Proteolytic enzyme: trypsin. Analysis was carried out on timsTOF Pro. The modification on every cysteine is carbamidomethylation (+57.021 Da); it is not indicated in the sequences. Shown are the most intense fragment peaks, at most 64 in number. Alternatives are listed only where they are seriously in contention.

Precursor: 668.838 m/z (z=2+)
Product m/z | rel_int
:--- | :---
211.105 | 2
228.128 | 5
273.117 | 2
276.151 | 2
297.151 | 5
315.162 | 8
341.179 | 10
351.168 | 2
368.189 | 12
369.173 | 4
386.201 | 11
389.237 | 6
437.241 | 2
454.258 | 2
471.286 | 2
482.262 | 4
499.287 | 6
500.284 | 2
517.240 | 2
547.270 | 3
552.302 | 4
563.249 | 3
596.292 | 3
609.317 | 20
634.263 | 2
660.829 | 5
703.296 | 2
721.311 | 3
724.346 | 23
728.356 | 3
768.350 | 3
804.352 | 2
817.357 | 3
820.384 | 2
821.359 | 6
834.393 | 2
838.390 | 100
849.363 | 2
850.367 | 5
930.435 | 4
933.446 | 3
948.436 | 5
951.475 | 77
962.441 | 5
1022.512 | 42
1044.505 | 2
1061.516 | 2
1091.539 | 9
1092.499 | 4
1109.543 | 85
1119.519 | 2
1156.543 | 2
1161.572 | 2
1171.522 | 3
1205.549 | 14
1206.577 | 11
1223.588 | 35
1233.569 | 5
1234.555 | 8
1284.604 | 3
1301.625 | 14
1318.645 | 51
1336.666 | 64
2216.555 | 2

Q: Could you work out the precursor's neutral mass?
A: Neutral mass: 1335.661 Da; formula: (m/z − 1.00728) × 2.

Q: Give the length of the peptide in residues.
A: Residue count: 12.

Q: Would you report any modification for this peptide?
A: No, none to report.

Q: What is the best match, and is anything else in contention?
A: LNSAINDGYLEK - confident, 99%

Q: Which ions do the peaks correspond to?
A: 838.39 -> y7 | 1109.54 -> y10 | 951.48 -> y8 | 1336.67 -> precursor | 1022.51 -> y9 | 1223.59 -> y11 | 724.35 -> y6 | 609.32 -> y5 | 368.19 -> b4-H2O | 386.20 -> b4 | 1206.58 -> y11-NH3 | 1091.54 -> y10-H2O | 315.16 -> b3 | 821.36 -> y7-NH3 | 499.29 -> b5 | 389.24 -> y3 | 297.15 -> b3-H2O | 948.44 -> b9 | 1092.50 -> y10-NH3 | 930.44 -> b9-H2O | 369.17 -> b4-NH3 | 482.26 -> b5-NH3 | 552.30 -> y4 | 728.36 -> b7 | 933.45 -> y8-H2O | 768.35 -> b8-NH3 | 596.29 -> b6-NH3 | 1044.51 -> b10-NH3 | 273.12 -> int NSA | 1061.52 -> b10 | 276.15 -> y2 | 820.38 -> y7-H2O | 211.11 -> b2-NH3

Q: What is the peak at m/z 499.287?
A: It is b5 at m/z 499.287: the first 5 residues (LNSAI), charge 1+.

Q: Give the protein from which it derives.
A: 60S ribosomal protein L8 (PDIGIT_LOCUS3758, A0A9W4U784), residues 223 to 234.

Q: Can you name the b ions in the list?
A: b3, b4, b5, b7, b9 and b10.